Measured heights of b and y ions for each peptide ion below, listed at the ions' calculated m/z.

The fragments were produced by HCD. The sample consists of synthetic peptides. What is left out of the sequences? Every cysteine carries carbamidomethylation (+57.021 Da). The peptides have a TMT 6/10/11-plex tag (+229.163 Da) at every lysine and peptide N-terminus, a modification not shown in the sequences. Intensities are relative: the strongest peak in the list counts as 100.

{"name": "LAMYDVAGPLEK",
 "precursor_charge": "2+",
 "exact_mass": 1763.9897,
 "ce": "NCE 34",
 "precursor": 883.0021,
 "mz": [343.254, 376.276, 414.291, 505.318, 545.332, 618.402, 708.395, 715.455, 772.477, 823.422, 843.514, 922.491, 942.582, 993.528, 1050.549, 1057.609, 1220.672, 1260.686, 1351.713, 1389.729, 1422.750],
 "rel": [51.0, 48.0, 50.0, 18.0, 42.0, 3.0, 20.0, 38.0, 67.0, 100.0, 53.0, 41.0, 46.0, 34.0, 21.0, 21.0, 20.0, 5.0, 18.0, 10.0, 19.0],
 "ion": ["b1", "y1", "b2", "y2", "b3", "y3", "b4", "y4", "y5", "b5", "y6", "b6", "y7", "b7", "b8", "y8", "y9", "b10", "y10", "b11", "y11"]}

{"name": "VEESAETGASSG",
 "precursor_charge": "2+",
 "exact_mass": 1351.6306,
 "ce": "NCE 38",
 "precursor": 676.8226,
 "mz": [163.071, 250.103, 329.239, 458.281, 587.324, 674.356, 745.393, 874.436, 975.483, 1032.505, 1103.542],
 "rel": [27.0, 14.0, 9.0, 16.0, 36.0, 63.0, 100.0, 80.0, 22.0, 31.0, 13.0],
 "ion": ["y2", "y3", "b1", "b2", "b3", "b4", "b5", "b6", "b7", "b8", "b9"]}

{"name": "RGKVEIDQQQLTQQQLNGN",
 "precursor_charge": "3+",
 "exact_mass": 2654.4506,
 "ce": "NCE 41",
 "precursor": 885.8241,
 "mz": [133.061, 190.082, 304.125, 386.271, 514.834, 571.377, 628.890, 692.919, 756.949, 820.978, 877.520, 928.044, 992.073, 1028.662, 1056.102, 1256.773, 1384.831],
 "rel": [5.0, 5.0, 3.0, 4.0, 19.0, 5.0, 100.0, 22.0, 40.0, 59.0, 11.0, 9.0, 5.0, 5.0, 5.0, 9.0, 2.0],
 "ion": ["y1", "y2", "y3", "b1", "b5++", "b6++", "b7++", "b8++", "b9++", "b10++", "b11++", "b12++", "b13++", "b5", "b14++", "b7", "b8"]}

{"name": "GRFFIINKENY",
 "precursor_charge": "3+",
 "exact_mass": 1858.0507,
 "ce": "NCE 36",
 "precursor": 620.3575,
 "mz": [182.081, 222.150, 295.684, 296.124, 369.218, 425.760, 443.293, 482.303, 539.324, 717.953, 737.430, 839.496, 850.514, 896.468, 963.598, 1009.552, 1077.641, 1122.636, 1269.704, 1416.772],
 "rel": [18.1, 27.8, 8.3, 8.3, 34.7, 26.4, 6.9, 19.4, 29.2, 12.5, 22.2, 8.3, 41.7, 100.0, 22.2, 58.3, 33.3, 16.7, 11.1, 6.9],
 "ion": ["y1", "b2++", "b3++", "y2", "b4++", "b5++", "b2", "b6++", "b7++", "b8++", "b4", "b10++", "b5", "y5", "b6", "y6", "b7", "y7", "y8", "y9"]}

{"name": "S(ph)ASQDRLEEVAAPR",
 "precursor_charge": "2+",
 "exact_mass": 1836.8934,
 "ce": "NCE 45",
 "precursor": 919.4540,
 "mz": [175.119, 272.172, 343.209, 397.169, 414.246, 513.314, 520.796, 642.357, 685.855, 721.373, 771.400, 884.484, 1040.585],
 "rel": [100.0, 84.0, 28.0, 3.0, 32.0, 52.0, 19.0, 31.0, 6.0, 5.0, 18.0, 29.0, 5.0],
 "ion": ["y1", "y2", "y3", "b1", "y4", "y5", "y9++", "y6", "y12++", "y13++", "y7", "y8", "y9"]}

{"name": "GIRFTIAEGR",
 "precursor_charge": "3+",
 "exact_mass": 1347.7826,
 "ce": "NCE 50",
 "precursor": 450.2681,
 "mz": [175.119, 232.140, 278.692, 287.192, 361.183, 400.276, 402.750, 432.220, 459.292, 545.304, 646.352, 793.420, 804.493],
 "rel": [70.2, 100.0, 23.4, 92.5, 12.8, 45.8, 9.6, 33.0, 3.2, 16.0, 12.8, 6.4, 5.3],
 "ion": ["y1", "y2", "b3++", "b1", "y3", "b2", "b5++", "y4", "b6++", "y5", "y6", "y7", "b5"]}

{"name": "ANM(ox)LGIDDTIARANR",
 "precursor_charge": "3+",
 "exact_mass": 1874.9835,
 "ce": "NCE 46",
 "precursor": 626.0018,
 "mz": [175.119, 258.654, 289.162, 294.172, 301.207, 350.714, 360.199, 401.238, 415.250, 458.752, 562.286, 572.807, 587.337, 601.318, 657.860, 675.370, 732.391, 801.469, 916.496],
 "rel": [90.0, 4.0, 12.0, 6.0, 46.0, 17.0, 35.0, 100.0, 99.0, 61.0, 24.0, 5.0, 6.0, 17.0, 9.0, 4.0, 9.0, 3.0, 3.0],
 "ion": ["y1", "y4++", "y2", "y5++", "b1", "y6++", "y3", "y7++", "b2", "y8++", "b3", "y10++", "y5", "y11++", "y12++", "b4", "b5", "y7", "y8"]}

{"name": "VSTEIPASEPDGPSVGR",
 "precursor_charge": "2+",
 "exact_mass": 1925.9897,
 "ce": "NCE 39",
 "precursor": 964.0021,
 "mz": [175.119, 232.140, 329.239, 416.271, 515.294, 517.318, 572.315, 646.361, 759.445, 784.395, 927.535, 1000.469, 1143.609, 1168.559, 1281.643, 1355.689, 1598.766],
 "rel": [7.0, 3.0, 17.0, 9.0, 3.0, 7.0, 100.0, 55.0, 28.0, 17.0, 2.0, 2.0, 5.0, 23.0, 4.0, 5.0, 5.0],
 "ion": ["y1", "y2", "b1", "b2", "y5", "b3", "y6", "b4", "b5", "y8", "b7", "y10", "b9", "y12", "y13", "b11", "y16"]}

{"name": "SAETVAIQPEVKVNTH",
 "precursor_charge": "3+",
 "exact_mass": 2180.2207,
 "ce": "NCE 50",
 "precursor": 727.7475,
 "mz": [156.077, 257.124, 317.202, 371.167, 388.239, 517.282, 618.330, 717.398, 788.435, 827.494, 901.519],
 "rel": [29.0, 5.0, 16.0, 2.0, 21.0, 64.0, 100.0, 46.0, 30.0, 1.0, 2.0],
 "ion": ["y1", "y2", "b1", "y3", "b2", "b3", "b4", "b5", "b6", "y5", "b7"]}

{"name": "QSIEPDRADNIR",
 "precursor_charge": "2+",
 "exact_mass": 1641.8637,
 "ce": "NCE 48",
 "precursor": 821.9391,
 "mz": [175.119, 288.203, 358.229, 372.709, 402.246, 445.261, 478.749, 517.273, 558.345, 588.310, 621.320, 678.341, 687.387, 744.411, 899.467, 1241.632],
 "rel": [97.0, 14.0, 89.0, 5.0, 94.0, 100.0, 3.0, 11.0, 41.0, 26.0, 11.0, 3.0, 61.0, 5.0, 10.0, 3.0],
 "ion": ["y1", "y2", "b1", "y6++", "y3", "b2", "y8++", "y4", "b3", "y5", "b9++", "b10++", "b4", "y6", "b6", "b9"]}

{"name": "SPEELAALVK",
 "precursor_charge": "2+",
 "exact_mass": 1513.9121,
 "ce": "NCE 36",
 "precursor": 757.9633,
 "mz": [317.202, 376.276, 475.344, 543.298, 588.428, 599.866, 659.465, 672.340, 730.502, 785.424, 843.586, 856.461, 927.498, 972.629, 1040.583, 1101.672, 1139.651, 1198.724],
 "rel": [100.0, 77.0, 46.0, 21.0, 37.0, 5.0, 41.0, 40.0, 41.0, 30.0, 22.0, 36.0, 46.0, 15.0, 37.0, 5.0, 25.0, 63.0],
 "ion": ["b1", "y1", "y2", "b3", "y3", "y9++", "y4", "b4", "y5", "b5", "y6", "b6", "b7", "y7", "b8", "y8", "b9", "y9"]}